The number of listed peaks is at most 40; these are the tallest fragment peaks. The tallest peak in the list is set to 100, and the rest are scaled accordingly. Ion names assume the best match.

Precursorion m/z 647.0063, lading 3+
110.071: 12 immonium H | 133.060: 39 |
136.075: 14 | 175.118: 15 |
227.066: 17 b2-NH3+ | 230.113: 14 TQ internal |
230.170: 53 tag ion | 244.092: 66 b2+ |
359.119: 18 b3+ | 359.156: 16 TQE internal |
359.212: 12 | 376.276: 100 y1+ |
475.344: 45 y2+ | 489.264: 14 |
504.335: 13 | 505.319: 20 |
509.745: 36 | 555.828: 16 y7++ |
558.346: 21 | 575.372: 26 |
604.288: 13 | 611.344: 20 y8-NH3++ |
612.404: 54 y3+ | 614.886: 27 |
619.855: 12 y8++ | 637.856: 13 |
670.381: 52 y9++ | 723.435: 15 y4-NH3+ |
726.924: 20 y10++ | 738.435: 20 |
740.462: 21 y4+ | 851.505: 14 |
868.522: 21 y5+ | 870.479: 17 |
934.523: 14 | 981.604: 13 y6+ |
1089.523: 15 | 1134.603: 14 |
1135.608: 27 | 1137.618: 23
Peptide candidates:
  DQDQLTQELQQHVK(+229.16) [confident]
Modified residues: a TMT 6/10/11-plex tag on K14
Calculated mass: 1938.0010 Da
Explained intensity: 59%
Source protein: medium-chain acyl-CoA ligase (ACSM1, A0ABI7Z394)
Location: 525-538
Protein's organism: Felis catus
Stretches of unproven order: D1-Q2

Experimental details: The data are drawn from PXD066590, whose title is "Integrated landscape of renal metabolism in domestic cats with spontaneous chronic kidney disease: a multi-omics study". This sample is of Felis catus origin. The sample: material: kidney cortex. Proteins were subjected to digestion with trypsin. Tandem mass spectra were obtained on Orbitrap Fusion Lumos.